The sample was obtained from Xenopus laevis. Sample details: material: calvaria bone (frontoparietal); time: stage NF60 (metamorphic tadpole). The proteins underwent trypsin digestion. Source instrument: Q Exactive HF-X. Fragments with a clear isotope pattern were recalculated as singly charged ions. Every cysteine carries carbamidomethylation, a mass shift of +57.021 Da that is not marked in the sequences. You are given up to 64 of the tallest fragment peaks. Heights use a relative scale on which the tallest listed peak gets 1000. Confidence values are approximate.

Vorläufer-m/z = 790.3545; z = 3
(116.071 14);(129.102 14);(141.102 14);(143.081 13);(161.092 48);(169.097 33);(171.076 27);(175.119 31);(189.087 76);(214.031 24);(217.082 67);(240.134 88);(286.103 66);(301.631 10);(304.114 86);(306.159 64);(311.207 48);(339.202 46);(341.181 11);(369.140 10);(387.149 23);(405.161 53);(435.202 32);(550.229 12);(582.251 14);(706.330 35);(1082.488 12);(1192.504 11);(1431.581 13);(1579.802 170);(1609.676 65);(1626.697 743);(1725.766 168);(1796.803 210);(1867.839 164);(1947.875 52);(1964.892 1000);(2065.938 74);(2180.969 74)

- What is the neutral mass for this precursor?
  2368.042 Da = 3 × (m/z − 1.00728).

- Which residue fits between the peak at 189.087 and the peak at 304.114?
  The match is aspartate (D): gap 115.027, residue mass 115.027.

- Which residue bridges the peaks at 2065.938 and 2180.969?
  The spacing of 115.031 matches aspartate (D), whose residue mass is 115.027.

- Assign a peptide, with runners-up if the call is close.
  TSDTPAAVPVACYQSDRDEMR
How sure: 99%

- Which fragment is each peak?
  141.102  int(PA-28)
143.081  int(AA)
161.092  a2
169.097  int(PA)
171.076  b2-18
175.119  y1
189.087  b2
217.082  int(DT)
240.134  int(PAA)
286.103  b3-18
304.114  b3
306.159  y2
339.202  int(PAAV)
341.181  int(TPAA)
387.149  b4-18
405.161  b4
435.202  y3
550.229  y4
706.330  y5
1609.676  y13-17
1626.697  y13
1725.766  y14
1796.803  y15
1867.839  y16
1947.875  y17-17
1964.892  y17
2065.938  y18
2180.969  y19

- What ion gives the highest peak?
  m/z 1964.892 is identified as y17, representing the last 17 residues (PAAVPVACYQSDRDEMR), charge 1+.

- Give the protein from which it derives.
  Follistatin-related protein 1 (xFRP, Q7ZY42), residues 103 to 123 (shared; other genes: 3).

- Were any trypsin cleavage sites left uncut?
  1 in total, after R17.